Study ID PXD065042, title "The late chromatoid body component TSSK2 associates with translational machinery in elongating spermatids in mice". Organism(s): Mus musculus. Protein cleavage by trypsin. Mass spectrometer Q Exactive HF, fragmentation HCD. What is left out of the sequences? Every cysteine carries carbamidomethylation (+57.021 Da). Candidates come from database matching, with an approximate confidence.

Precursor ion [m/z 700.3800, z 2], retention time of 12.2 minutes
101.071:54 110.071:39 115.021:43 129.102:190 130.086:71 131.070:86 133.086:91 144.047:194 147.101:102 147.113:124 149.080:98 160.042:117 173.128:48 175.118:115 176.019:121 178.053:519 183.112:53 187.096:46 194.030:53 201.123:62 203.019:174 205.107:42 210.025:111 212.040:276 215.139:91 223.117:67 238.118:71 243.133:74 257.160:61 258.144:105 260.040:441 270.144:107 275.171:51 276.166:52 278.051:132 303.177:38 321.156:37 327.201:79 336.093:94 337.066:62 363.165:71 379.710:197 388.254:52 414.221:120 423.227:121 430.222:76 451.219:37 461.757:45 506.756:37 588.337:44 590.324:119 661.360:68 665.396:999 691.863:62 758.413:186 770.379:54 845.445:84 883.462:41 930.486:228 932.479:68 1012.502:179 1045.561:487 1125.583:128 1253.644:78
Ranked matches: {"LEELRNQELQK": "90%"}
Modifications: none
Formula: C59H102N18O21
Share of listed intensity explained: 18%
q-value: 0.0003
Organism: Mus musculus
Measured neutral mass: 1398.745 Da
Order taken from the database: L1-E2, E3-Q7
Ion assignments:
101.071 54 imm(Q)
110.071 39 ?
115.021 43 ?
129.102 190 y1-H2O
130.086 71 y1-NH3
131.070 86 ?
133.086 91 ?
144.047 194 ?
147.101 102 ?
147.113 124 y1
149.080 98 ?
160.042 117 ?
173.128 48 ?
175.118 115 ?
176.019 121 ?
178.053 519 ?
183.112 53 ?
187.096 46 ?
194.030 53 ?
201.123 62 ?
203.019 174 ?
205.107 42 ?
210.025 111 ?
212.040 276 ?
215.139 91 a2
223.117 67 ?
238.118 71 ?
243.133 74 b2
257.160 61 y2-H2O
258.144 105 y2-NH3
260.040 441 ?
270.144 107 ?
275.171 51 y2
276.166 52 ?
278.051 132 ?
303.177 38 ?
321.156 37 ?
327.201 79 ?
336.093 94 ?
337.066 62 ?
363.165 71 ?
379.710 197 ?
388.254 52 y3
414.221 120 ?
423.227 121 ?
430.222 76 ?
451.219 37 ?
461.757 45 ?
506.756 37 b8++
588.337 44 ?
590.324 119 ?
661.360 68 ?
665.396 999 ?
691.863 62 prec-NH3++
758.413 186 ?
770.379 54 ?
845.445 84 ?
883.462 41 b7
930.486 228 ?
932.479 68 ?
1012.502 179 b8
1045.561 487 ?
1125.583 128 b9
1253.644 78 b10